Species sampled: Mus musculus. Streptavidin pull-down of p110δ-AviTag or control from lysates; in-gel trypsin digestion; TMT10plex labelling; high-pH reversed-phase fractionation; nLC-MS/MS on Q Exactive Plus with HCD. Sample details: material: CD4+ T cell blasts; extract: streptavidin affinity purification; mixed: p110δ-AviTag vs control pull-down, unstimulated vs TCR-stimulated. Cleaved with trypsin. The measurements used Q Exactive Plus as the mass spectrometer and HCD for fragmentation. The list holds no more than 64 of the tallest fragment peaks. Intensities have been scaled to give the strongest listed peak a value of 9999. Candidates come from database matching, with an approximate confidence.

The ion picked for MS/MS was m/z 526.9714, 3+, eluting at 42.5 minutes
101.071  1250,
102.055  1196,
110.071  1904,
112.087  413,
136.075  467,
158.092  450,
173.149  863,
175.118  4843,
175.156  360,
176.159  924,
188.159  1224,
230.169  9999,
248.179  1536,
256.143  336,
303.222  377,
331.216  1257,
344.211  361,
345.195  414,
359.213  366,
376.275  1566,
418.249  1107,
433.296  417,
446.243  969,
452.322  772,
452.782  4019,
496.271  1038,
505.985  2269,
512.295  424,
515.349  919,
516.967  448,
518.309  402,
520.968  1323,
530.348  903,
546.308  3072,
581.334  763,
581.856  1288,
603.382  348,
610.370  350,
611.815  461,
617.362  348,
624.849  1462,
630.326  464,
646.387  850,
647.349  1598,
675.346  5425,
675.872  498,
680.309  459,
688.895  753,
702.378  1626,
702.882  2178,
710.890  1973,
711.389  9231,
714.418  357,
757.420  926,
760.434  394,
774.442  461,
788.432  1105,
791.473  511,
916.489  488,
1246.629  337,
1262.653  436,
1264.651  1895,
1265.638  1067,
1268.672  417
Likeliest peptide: (tmt)-TSQEIQMK(tmt)R
Probability correct: 0.50
Not ruled out: (tmt)-TSQELQMK(tmt)R - 0.50
Observed mass: 1577.892 Da
Peak assignments for the leading candidate: 101.07: imm. Q | 102.06: imm. E | 112.09: imm. R-17 | 158.09: y1-17 | 175.12: y1 | 230.17: tag ion | 303.22: a1 | 331.22: b1 | 418.25: b2 | 452.78: y5(2+) | 515.35: y2-17 | 518.31: a3 | 520.97: precursor-18(3+) | 546.31: b3 | 581.33: y7(2+) | 617.36: internal-QMK(tmt) | 624.85: y8(2+) | 646.39: y3-17 | 675.35: b4 | 760.43: a5 | 774.44: y4-17 | 788.43: b5 | 791.47: y4 | 916.49: b6